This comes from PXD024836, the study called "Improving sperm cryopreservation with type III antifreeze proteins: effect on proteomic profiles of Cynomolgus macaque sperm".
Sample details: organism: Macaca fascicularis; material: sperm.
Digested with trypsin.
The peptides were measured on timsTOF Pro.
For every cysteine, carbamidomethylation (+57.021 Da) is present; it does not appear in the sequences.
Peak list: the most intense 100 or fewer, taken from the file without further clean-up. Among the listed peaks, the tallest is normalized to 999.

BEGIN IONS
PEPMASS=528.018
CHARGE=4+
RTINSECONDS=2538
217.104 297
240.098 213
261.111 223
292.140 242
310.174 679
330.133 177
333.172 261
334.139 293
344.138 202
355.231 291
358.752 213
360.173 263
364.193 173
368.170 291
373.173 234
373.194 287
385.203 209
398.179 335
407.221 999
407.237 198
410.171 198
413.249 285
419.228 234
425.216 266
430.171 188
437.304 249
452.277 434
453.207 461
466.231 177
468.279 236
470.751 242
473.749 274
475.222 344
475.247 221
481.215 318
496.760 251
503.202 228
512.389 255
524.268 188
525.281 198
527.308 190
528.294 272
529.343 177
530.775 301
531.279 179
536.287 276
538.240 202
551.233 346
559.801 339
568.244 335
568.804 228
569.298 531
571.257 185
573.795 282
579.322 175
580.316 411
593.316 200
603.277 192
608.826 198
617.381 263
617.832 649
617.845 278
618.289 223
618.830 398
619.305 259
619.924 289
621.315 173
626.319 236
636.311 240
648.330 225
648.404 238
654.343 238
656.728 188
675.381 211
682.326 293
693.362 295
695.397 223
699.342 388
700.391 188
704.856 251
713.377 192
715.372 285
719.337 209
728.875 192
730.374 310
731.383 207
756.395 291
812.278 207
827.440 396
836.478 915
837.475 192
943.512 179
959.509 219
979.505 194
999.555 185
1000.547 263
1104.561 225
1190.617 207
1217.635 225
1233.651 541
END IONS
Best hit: ELMEPYIPHYTSLKPYK
Confidence: near certain
Molecular formula: C100H149N21O27S
Calculated monoisotopic mass: 2108.0652 Da
Bond coverage: 7 of 16
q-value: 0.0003
Precursor neutral mass: 2108.043 Da
Residues the ladder does not order: E1-E4, P5-I7, H9-Y10, T11-S12, L13-K14, Y16-K17
Matched peaks: 310.17 is y2; 407.22 is y3; 648.40 is y5; 836.48 is y7; 568.80 is y9 2+; 1233.65 is y10; 536.29 is y13 3+; 559.80 is y9-H2O 2+; 837.48 is y7 M+1